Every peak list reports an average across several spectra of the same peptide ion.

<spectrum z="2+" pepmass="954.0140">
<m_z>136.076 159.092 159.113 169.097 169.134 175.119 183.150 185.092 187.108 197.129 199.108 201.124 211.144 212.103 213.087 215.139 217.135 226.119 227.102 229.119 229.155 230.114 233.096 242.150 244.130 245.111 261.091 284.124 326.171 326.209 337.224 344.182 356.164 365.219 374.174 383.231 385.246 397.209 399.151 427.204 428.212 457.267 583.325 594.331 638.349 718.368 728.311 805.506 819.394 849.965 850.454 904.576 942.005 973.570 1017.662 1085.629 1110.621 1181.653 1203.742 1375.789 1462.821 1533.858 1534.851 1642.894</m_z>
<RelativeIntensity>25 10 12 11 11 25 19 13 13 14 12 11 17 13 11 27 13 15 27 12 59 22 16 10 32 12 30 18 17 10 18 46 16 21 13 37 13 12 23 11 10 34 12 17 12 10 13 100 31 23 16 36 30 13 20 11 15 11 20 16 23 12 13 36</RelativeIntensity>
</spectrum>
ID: EMLASGDWIVPHLLGLR
ID confidence: 0.99
PTMs: none
Molecular formula: C87H139N23O23S
Monoisotopic mass: 1906.0135 Da
Explained intensity: 28%
Bonds covered: 9 of 16
Protein match: Undecaprenyl phosphate-alpha-4-amino-4-deoxy-L-arabinose arabinosyl transferase (arnT, P76473)
Taxon: Escherichia coli
Peak labels: y1+ (175.119); y7+ (805.506); y8+ (904.576); y9+ (1017.662); y10+ (1203.742); y12+ (1375.789); y13+ (1462.821); y14+ (1533.858); b2+ (261.091); b3+ (374.174); b3-H2O+ (356.164); b4-H2O+ (427.204); a2+ (233.096); imm. W (159.092); y14+ iso1 (1534.851)

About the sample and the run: The material is from Escherichia coli. The spectra were recorded with HCD fragmentation.